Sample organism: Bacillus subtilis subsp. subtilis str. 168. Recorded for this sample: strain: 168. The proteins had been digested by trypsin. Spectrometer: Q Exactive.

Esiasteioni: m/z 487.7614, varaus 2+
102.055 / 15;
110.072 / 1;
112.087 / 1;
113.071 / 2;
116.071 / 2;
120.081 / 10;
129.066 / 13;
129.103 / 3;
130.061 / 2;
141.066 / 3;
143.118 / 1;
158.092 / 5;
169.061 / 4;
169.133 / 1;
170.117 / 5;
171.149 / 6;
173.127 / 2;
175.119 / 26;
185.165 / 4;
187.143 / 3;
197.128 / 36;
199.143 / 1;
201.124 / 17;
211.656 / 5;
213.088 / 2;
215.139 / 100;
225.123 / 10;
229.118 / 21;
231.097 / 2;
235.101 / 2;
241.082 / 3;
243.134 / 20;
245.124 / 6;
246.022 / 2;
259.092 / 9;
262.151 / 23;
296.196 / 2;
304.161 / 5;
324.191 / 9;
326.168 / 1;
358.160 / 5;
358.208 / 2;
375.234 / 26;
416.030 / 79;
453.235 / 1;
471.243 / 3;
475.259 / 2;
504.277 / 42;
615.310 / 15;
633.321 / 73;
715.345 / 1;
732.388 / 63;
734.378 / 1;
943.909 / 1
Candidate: EIVEEISR
Est. probability: 99%
Formula: C41H71N11O16 | Monoisotopic mass: 973.5080 Da | Share of listed intensity explained: 71% | Backbone bonds with an ion: 6 of 7 | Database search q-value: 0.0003 | Protein: Iron-sulfur cluster assembly protein SufB (sufB, O32162) | Taxon: Bacillus subtilis | Measured neutral mass: 973.508 Da
Interpreted peaks:
102.055 / 15 = a1;
110.072 / 1 = none;
112.087 / 1 = immonium R-17;
113.071 / 2 = none;
116.071 / 2 = none;
120.081 / 10 = none;
129.066 / 13 = none;
129.103 / 3 = none;
130.061 / 2 = none;
141.066 / 3 = none;
143.118 / 1 = none;
158.092 / 5 = y1-17;
169.061 / 4 = none;
169.133 / 1 = none;
170.117 / 5 = none;
171.149 / 6 = none;
173.127 / 2 = int. IS-28;
175.119 / 26 = y1;
185.165 / 4 = none;
187.143 / 3 = none;
197.128 / 36 = none;
199.143 / 1 = none;
201.124 / 17 = int. IS;
211.656 / 5 = none;
213.088 / 2 = none;
215.139 / 100 = a2;
225.123 / 10 = b2-18;
229.118 / 21 = int. VE;
231.097 / 2 = int. EE-28;
235.101 / 2 = none;
241.082 / 3 = int. EE-18;
243.134 / 20 = b2;
245.124 / 6 = y2-17;
246.022 / 2 = none;
259.092 / 9 = int. EE;
262.151 / 23 = y2;
296.196 / 2 = none;
304.161 / 5 = none;
324.191 / 9 = b3-18;
326.168 / 1 = none;
358.160 / 5 = int. VEE;
358.208 / 2 = y3-17;
375.234 / 26 = y3;
416.030 / 79 = none;
453.235 / 1 = b4-18;
471.243 / 3 = b4;
475.259 / 2 = none;
504.277 / 42 = y4;
615.310 / 15 = y5-18;
633.321 / 73 = y5;
715.345 / 1 = none;
732.388 / 63 = y6;
734.378 / 1 = none;
943.909 / 1 = none